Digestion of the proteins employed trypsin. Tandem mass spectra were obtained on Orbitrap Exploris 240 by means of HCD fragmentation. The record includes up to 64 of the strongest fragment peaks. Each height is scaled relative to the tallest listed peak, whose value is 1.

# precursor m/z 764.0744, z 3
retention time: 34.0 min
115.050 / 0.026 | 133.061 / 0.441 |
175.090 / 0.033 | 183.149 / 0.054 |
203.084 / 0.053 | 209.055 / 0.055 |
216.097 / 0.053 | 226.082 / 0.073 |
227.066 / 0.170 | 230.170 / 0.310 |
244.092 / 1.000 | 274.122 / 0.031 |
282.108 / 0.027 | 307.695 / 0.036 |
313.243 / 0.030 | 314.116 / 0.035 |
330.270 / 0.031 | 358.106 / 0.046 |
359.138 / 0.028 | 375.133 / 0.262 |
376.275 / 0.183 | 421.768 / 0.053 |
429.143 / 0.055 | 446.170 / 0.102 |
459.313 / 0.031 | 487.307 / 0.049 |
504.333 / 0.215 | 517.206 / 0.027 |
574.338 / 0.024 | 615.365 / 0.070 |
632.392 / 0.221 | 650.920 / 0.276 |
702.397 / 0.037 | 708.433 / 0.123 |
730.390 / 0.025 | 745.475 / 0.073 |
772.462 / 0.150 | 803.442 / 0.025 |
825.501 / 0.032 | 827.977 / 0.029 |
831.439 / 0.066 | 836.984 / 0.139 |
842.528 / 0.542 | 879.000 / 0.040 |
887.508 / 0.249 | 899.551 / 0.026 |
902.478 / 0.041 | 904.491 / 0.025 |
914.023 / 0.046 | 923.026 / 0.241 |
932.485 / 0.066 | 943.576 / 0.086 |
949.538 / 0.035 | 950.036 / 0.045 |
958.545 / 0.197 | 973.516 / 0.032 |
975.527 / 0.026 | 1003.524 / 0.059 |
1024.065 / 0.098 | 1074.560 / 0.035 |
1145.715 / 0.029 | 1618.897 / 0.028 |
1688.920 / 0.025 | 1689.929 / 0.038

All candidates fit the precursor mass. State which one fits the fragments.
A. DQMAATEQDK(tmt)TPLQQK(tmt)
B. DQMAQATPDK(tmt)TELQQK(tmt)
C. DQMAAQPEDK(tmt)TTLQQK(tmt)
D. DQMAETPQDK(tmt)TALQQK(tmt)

A
For the b and y ions, the match counts are 19 for A, 10 for B, 12 for C and 10 for D.

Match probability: 0.99
Labelled peaks: internal-MA-CO = 175.090; internal-MA = 203.084; a2 = 216.097; b2-H2O = 226.082; b2-NH3 = 227.066; whole tag = 230.170; b2 = 244.092; internal-MAA = 274.122; b3-NH3 = 358.106; b3 = 375.133; y1 = 376.275; y5^2 = 421.768; b4-NH3 = 429.143; b4 = 446.170; internal-K(tmt)T = 459.313; y2-NH3 = 487.307; y2 = 504.333; b5 = 517.206; internal-DK(tmt)T = 574.338; y3-NH3 = 615.365; y3 = 632.392; y7^2 = 650.920; internal-QDK(tmt)T = 702.397; y8^2 = 708.433; internal-EQDK(tmt) = 730.390; y4 = 745.475; y9^2 = 772.462; y5-NH3 = 825.501; y10-H2O^2 = 827.977; y10^2 = 836.984; y5 = 842.528; y11-NH3^2 = 879.000; y11^2 = 887.508; y12-H2O^2 = 914.023; y12^2 = 923.026; y6 = 943.576; y13-H2O^2 = 949.538; y13-NH3^2 = 950.036; y13^2 = 958.545; y14^2 = 1024.065